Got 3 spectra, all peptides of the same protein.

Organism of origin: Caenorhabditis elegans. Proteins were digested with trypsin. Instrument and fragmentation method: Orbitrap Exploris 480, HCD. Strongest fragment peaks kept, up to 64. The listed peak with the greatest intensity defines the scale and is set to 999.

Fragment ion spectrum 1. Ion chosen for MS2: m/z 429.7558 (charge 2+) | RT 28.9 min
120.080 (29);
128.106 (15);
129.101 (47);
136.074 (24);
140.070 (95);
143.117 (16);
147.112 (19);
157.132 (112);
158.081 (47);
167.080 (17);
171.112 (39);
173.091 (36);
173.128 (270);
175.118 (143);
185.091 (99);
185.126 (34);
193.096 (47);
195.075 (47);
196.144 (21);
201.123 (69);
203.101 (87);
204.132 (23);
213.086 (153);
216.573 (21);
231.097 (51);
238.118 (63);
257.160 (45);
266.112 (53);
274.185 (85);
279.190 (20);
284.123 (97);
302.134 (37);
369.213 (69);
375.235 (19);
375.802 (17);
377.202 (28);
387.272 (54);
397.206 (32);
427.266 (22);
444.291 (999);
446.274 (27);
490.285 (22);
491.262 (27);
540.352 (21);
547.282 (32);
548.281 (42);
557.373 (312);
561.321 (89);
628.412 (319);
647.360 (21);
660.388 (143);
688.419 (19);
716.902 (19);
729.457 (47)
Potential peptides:
1. ETAIGLVR (99%)
Peak identities: 444.291 [y4], 628.412 [y6], 557.373 [y5], 213.086 [b2-H2O], 175.118 [y1], 157.132 [internal AI-CO], 284.123 [b3-H2O], 203.101 [a2], 274.185 [y2], 387.272 [y3], 231.097 [b2], 729.457 [y7], 257.160 [y2-NH3], 171.112 [internal IG], 302.134 [b3], 173.091 [internal TA], 185.126 [internal AI], 397.206 [b4-H2O], 427.266 [y4-NH3], 540.352 [y5-NH3], 279.190 [y5 2+], 143.117 [internal IG-CO]

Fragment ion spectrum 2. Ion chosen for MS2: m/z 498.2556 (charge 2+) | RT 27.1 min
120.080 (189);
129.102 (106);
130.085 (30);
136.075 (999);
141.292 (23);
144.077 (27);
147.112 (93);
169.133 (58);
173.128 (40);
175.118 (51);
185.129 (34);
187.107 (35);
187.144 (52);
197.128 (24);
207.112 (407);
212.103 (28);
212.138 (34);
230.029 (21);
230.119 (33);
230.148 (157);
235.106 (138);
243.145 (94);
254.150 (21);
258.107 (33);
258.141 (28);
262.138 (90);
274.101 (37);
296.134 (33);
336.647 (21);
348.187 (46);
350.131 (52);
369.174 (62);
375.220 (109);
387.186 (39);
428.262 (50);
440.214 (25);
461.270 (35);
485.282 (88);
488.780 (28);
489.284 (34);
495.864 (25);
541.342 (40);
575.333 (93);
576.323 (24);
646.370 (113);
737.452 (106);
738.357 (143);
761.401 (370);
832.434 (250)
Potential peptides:
1. YADASILDK (99%)
Peak identities: 136.075 [Y immonium], 207.112 [a2], 761.401 [y7], 832.434 [y8], 235.106 [b2], 646.370 [y6], 375.220 [y3], 129.102 [y1-H2O], 147.112 [y1], 575.333 [y5], 262.138 [y2], 350.131 [b3], 387.186 [internal DASI], 274.101 [internal DAS], 258.107 [internal ADA], 130.085 [y1-NH3]

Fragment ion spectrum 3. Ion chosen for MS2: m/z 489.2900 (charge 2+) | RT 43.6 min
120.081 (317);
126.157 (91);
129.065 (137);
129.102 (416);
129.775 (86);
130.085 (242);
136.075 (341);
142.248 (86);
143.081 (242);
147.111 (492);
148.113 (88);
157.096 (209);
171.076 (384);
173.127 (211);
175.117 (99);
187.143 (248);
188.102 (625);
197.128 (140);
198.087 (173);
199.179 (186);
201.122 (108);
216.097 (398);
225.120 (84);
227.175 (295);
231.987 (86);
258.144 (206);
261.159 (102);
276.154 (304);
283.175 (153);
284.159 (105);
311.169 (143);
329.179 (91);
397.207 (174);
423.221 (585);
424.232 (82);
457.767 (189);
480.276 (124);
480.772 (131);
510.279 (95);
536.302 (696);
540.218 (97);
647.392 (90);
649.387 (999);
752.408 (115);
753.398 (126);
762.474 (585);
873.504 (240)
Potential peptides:
1. NTLIIFEK (90%)
Peak identities: 649.387 [y5], 536.302 [y4], 188.102 [a2], 423.221 [y3], 762.474 [y6], 147.111 [y1], 129.102 [y1-H2O], 216.097 [b2], 120.081 [F immonium], 276.154 [y2], 227.175 [internal LI], 130.085 [y1-NH3], 258.144 [y2-H2O], 199.179 [internal LI-CO], 198.087 [b2-H2O], 311.169 [b3-H2O], 480.772 [prec-NH3 2+], 480.276 [prec-H2O 2+], 261.159 [internal IF], 329.179 [b3], 148.113 [y1 13C]

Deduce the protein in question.
UBR-type domain-containing protein (ubr-4, A0A0S4XR36).